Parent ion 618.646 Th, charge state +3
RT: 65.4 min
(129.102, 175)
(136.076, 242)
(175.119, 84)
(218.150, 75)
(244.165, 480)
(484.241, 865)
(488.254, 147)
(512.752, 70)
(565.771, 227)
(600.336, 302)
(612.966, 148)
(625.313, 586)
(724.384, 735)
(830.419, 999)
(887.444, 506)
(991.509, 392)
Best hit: RMLEASAAHYVHNAQR
Chance of being right: 90%
Modifications: none; Chemical formula: C78H124N28O23S; Explained intensity: 76%; Backbone bonds with an ion: 6 of 15; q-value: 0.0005; From protein: Gamma carbonic anhydrase family protein (PP_1454, Q88MW4); Location: 149-164; Organism: Pseudomonas putida; Order not fixed by the main ion series: R1-A8, N13-Q15
Identified fragments:
| m/z | ion |
|---|---|
| 136.076 | imm Y |
| 175.119 | y1 |
| 484.241 | b9++ |
| 488.254 | y4 |
| 512.752 | y8++ |
| 565.771 | b10++ |
| 612.966 | p-NH3+++ |
| 625.313 | y5 |
| 724.384 | y6 |
| 830.419 | b8 |
| 887.444 | y7 |

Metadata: The material is from Pseudomonas putida KT2440. Sample conditions: strain: PaW85 (KT2440 isogenic); material: whole cells; genotype: truA deletion; medium: M9 glucose + casamino acids; time: mid-log phase. Proteins were proteolysed with trypsin. Acquisition instrument: LTQ Orbitrap XL.